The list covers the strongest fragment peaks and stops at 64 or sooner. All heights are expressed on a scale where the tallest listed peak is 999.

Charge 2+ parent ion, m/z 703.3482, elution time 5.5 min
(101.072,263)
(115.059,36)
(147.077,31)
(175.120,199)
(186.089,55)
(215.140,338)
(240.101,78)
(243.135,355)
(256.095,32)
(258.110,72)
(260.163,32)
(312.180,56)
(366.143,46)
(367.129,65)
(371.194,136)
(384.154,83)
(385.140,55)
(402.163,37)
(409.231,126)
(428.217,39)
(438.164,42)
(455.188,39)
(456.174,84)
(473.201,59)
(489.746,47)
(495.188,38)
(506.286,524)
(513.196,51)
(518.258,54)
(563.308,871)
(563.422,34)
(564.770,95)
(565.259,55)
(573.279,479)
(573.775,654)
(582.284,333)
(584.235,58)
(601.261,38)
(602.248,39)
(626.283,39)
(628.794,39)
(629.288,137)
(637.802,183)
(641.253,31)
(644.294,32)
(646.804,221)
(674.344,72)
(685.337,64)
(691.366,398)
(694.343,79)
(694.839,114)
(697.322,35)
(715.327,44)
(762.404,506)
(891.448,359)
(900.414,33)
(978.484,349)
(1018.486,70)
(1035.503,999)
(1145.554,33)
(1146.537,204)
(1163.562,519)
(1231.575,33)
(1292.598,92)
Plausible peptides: {"IEQGSEAQGPPHR": "99%"}
Calculated mass: 1404.6746 Da
Precursor mass error: +5.2 ppm
Explained intensity: 88%
Cleavages seen: 12 of 12
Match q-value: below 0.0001
From protein: UPF0272 protein DICTH 1434 (DEACI_2547, A0A8S0XXN3)
Position in protein: 64-76
Taxon: Acididesulfobacillus acetoxydans
Order not shown by the fragments: none
Peak annotations:
(101.072,263) imm(Q)
(115.059,36) ?
(147.077,31) ?
(175.120,199) y1
(186.089,55) int QG
(215.140,338) a2
(240.101,78) int EQ-H2O
(243.135,355) b2
(256.095,32) ?
(258.110,72) int EQ
(260.163,32) ?
(312.180,56) y2
(366.143,46) ?
(367.129,65) ?
(371.194,136) b3
(384.154,83) ?
(385.140,55) ?
(402.163,37) int EQGS
(409.231,126) y3
(428.217,39) b4
(438.164,42) ?
(455.188,39) ?
(456.174,84) ?
(473.201,59) ?
(489.746,47) y9²⁺
(495.188,38) ?
(506.286,524) y4
(513.196,51) ?
(518.258,54) y10²⁺
(563.308,871) y5
(563.422,34) ?
(564.770,95) ?
(565.259,55) ?
(573.279,479) y11-H2O²⁺
(573.775,654) y11-NH3²⁺
(582.284,333) y11²⁺
(584.235,58) ?
(601.261,38) ?
(602.248,39) ?
(626.283,39) b6-H2O
(628.794,39) ?
(629.288,137) ?
(637.802,183) y12-H2O²⁺
(641.253,31) ?
(644.294,32) b6
(646.804,221) y12²⁺
(674.344,72) y6-NH3
(685.337,64) ?
(691.366,398) y6
(694.343,79) precursor-H2O²⁺
(694.839,114) precursor-NH3²⁺
(697.322,35) b7-H2O
(715.327,44) b7
(762.404,506) y7
(891.448,359) y8
(900.414,33) b9
(978.484,349) y9
(1018.486,70) y10-NH3
(1035.503,999) y10
(1145.554,33) y11-H2O
(1146.537,204) y11-NH3
(1163.562,519) y11
(1231.575,33) b12
(1292.598,92) y12

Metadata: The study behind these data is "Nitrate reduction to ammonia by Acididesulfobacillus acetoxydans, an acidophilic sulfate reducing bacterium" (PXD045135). Species: Acididesulfobacillus acetoxydans. Sample conditions: strain: DSM 29876; material: cells; medium: anoxic basal medium with glycerol and yeast extract; time: mid-exponential phase; treatment: nitrate as electron acceptor (20 mM nitrate). Cleavage enzyme: trypsin. How were the spectra acquired? On Orbitrap Exploris 480, using HCD.